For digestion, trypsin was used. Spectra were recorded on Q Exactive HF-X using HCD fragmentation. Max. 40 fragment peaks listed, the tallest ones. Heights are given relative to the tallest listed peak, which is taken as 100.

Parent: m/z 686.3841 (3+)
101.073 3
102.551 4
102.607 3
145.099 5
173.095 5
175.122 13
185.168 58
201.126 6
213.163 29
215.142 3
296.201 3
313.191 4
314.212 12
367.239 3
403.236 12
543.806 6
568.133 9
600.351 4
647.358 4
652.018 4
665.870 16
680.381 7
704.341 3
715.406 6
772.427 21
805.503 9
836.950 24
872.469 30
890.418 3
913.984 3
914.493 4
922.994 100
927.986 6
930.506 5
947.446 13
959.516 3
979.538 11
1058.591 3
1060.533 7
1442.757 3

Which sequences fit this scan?
VLTAENVMIRPTTIDIDR, 0.99

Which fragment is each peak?
145.099 (int TA-CO), 173.095 (int TA), 175.122 (y1), 185.168 (a2), 213.163 (b2), 215.142 (int LT), 296.201 (b3-H2O), 314.212 (b3), 367.239 (b4-H2O), 403.236 (y3), 543.806 (y9²⁺), 600.351 (y10²⁺), 665.870 (y11²⁺), 680.381 (precursor-H2O³⁺), 715.406 (y12²⁺), 772.427 (y13²⁺), 836.950 (y14²⁺), 872.469 (y15²⁺), 913.984 (y16-H2O²⁺), 914.493 (y16-H2O²⁺+i), 922.994 (y16²⁺), 930.506 (y8), 979.538 (y17²⁺)